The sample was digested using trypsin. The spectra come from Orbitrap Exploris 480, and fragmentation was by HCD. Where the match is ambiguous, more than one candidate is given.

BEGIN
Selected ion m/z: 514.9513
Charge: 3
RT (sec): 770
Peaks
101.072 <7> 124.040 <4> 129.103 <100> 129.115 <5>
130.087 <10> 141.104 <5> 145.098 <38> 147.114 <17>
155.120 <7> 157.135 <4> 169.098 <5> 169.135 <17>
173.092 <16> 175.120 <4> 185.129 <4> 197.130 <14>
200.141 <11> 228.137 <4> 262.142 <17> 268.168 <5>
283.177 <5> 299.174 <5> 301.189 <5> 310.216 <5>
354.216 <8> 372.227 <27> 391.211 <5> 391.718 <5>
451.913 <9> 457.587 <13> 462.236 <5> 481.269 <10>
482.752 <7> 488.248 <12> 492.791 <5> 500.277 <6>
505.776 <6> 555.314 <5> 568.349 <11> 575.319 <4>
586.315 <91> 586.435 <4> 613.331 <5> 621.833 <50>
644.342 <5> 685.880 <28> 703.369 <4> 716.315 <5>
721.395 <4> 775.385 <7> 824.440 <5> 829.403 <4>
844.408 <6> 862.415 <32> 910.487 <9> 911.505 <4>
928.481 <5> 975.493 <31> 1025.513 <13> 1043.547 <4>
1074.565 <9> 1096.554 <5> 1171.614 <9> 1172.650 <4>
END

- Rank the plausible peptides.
  TAKAPVLSMRPEDK
How sure: 99%

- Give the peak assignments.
  129.103,y1-H2O
129.115,Imm-R
130.087,y1-NH3
141.104,internal-AP-CO
145.098,a2
147.114,y1
169.098,internal-AP
169.135,internal-PV-CO
173.092,b2
197.130,internal-PV
200.141,internal-AK
262.142,y2
268.168,internal-APV
283.177,b3-H2O
301.189,b3
310.216,internal-PVL
354.216,b4-H2O
372.227,b4
457.587,y12+++
481.269,y13+++
488.248,y8++
568.349,b6
586.315,y10++
621.833,y11++
644.342,y5
685.880,y12++
721.395,y13++
775.385,y6
844.408,y7-H2O
862.415,y7
975.493,y8
1074.565,y9
1171.614,y10